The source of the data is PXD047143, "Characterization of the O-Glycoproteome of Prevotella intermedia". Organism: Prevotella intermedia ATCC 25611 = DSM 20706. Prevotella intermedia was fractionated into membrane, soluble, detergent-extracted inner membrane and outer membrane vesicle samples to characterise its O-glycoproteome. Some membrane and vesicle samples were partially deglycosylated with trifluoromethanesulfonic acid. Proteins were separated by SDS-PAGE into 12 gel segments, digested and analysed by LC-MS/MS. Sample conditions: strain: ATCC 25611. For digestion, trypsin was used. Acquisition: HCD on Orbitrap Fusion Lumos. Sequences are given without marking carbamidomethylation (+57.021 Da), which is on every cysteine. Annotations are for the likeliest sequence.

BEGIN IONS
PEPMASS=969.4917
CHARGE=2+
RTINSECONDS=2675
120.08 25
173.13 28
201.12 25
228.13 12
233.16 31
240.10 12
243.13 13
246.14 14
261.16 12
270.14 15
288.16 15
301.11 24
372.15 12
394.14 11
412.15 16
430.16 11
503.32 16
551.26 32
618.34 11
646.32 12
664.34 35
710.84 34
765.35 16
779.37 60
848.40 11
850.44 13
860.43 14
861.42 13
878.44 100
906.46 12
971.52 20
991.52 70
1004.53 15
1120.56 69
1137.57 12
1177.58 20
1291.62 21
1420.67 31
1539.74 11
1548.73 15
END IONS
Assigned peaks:
503.32	y5
618.34	y6
1004.53	y10
201.12	b2
288.16	b3
860.43	y17-18^2
270.14	b3-18
173.13	a2
Candidates:
1) TVSISDSLMVESAN[Deamidated]GVTVK	probable
Modified residues: deamidation on N14; Elemental formula: C81H140N20O32S; Precursor mass error: +1.3 ppm; Backbone bonds with an ion: 5 of 18; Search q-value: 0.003; Measured neutral mass: 1936.969 Da